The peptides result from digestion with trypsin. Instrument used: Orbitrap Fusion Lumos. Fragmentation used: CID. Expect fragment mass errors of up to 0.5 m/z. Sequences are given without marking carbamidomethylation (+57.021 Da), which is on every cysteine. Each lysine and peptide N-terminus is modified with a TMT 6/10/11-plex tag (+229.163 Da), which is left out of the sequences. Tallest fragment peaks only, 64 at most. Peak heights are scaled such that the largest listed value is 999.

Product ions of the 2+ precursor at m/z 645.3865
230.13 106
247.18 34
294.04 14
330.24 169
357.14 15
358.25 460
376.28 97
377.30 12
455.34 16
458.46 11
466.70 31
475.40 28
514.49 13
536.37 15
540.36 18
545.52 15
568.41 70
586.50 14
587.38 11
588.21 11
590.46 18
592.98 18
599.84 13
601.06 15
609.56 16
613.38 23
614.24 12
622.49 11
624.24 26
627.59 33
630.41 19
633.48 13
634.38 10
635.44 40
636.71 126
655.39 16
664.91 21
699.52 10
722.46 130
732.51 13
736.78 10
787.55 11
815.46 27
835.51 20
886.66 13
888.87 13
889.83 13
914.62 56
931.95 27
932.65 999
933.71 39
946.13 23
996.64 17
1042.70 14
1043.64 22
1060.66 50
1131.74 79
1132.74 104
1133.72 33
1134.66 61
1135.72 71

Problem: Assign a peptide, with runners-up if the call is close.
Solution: QPISCVK 0.99

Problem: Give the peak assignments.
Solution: 330.24: a1 | 358.25: b1 | 376.28: y1 | 377.30: y1 iso1 | 475.40: y2 | 568.41: b3 | 635.44: y3 | 636.71: prec-H2O²⁺ | 722.46: y4 | 815.46: b5 | 932.65: y6 | 933.71: y6 iso1

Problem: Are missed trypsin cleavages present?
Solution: No.

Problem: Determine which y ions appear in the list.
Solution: y1, y2, y3, y4 and y6.

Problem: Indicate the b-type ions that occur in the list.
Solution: b1, b3 and b5.

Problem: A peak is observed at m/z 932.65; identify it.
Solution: m/z 932.65 represents y6, namely the last 6 residues (PISCVK), charge 1+.